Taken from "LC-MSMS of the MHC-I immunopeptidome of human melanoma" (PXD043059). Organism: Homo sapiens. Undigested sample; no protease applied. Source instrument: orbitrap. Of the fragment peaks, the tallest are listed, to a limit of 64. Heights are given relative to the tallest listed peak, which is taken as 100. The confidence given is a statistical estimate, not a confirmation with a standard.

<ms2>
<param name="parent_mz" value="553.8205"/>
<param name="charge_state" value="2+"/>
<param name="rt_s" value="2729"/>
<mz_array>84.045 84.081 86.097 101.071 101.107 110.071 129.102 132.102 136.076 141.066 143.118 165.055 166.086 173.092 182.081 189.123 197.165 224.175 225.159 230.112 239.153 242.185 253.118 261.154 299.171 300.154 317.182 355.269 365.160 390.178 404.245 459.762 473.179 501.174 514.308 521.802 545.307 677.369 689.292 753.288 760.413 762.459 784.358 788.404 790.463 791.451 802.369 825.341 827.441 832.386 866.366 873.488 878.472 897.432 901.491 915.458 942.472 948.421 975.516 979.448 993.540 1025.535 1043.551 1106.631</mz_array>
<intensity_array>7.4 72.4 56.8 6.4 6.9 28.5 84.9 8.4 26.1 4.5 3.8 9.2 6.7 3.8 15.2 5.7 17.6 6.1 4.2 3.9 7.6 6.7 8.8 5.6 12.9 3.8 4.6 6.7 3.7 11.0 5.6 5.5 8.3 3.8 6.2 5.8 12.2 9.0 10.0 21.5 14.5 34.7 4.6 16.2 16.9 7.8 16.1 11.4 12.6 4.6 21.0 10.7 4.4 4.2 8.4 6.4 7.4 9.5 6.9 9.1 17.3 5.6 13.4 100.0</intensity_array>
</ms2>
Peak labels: 84.05 imm(Q-NH3) | 84.08 imm(K-NH3) | 86.10 imm(L/I) | 101.07 imm(Q) | 101.11 imm(K) | 132.10 y1 | 136.08 imm(Y) | 189.12 y2 | 230.11 b2 | 299.17 y3-H2O | 300.15 y3-NH3 | 317.18 y3 | 459.76 b7++ | 514.31 b4 | 545.31 parent-NH3++ | 677.37 b5 | 762.46 a6 | 790.46 b6 | 901.49 b7-NH3 | 1106.63 parent
What it could be:
1. TQRKYIQGL 99%
Backbone bonds with an ion: 6 of 8; Protein: Pre-mRNA-splicing factor 18 (PRPF18, Q99633); Position in protein: 310-318; Neutral mass: 1105.626 Da; Residues whose order the peaks leave open: T1-Q2, R3-K4
Likely interfering peptide: KLISEM(ox)HSF, 2+, precursor 554.28. Ions: 166.09 y1 | 242.19 b2 | 253.12 y2 | 355.27 b3 | 390.18 y3 | 753.29 y6 | 866.37 y7 | 942.47 b8 | 979.45 y8